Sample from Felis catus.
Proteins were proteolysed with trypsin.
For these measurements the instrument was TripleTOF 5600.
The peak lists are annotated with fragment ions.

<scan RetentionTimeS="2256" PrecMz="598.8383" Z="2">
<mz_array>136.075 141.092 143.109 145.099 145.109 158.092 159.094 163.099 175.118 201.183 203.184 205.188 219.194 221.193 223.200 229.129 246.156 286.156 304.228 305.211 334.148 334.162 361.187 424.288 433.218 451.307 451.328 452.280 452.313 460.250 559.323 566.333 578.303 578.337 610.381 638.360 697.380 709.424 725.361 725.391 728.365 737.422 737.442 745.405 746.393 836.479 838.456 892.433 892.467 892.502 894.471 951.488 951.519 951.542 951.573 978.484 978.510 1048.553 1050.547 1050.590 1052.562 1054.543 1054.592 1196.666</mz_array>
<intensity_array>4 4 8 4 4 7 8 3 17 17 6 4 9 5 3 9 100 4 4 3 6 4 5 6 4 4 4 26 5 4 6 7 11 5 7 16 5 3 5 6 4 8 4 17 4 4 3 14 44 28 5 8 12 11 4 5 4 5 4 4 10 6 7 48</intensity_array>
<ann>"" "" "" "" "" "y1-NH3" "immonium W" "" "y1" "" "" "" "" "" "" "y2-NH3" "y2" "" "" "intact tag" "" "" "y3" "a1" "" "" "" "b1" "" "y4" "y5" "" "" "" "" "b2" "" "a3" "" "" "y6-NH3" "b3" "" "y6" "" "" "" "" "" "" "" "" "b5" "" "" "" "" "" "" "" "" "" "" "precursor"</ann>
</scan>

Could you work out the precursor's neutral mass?
Applying (m/z − 1.00728) × 2 yields 1195.662 Da.

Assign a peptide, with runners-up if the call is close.
[+304.2054]-FWVVDAR
Est. probability: 99%

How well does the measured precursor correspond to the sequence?
Error in ppm: -3.0 (calculated m/z 598.8401).

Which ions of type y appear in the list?
y1, y2, y3, y4, y5 and y6.

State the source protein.
PLD phosphodiesterase domain-containing protein (PLD4, A0ABI7XLJ1), residues 196 to 202.

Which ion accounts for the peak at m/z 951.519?
The identity of the m/z 951.519 peak is b5: the first 5 residues (FWVVD), charge 1+.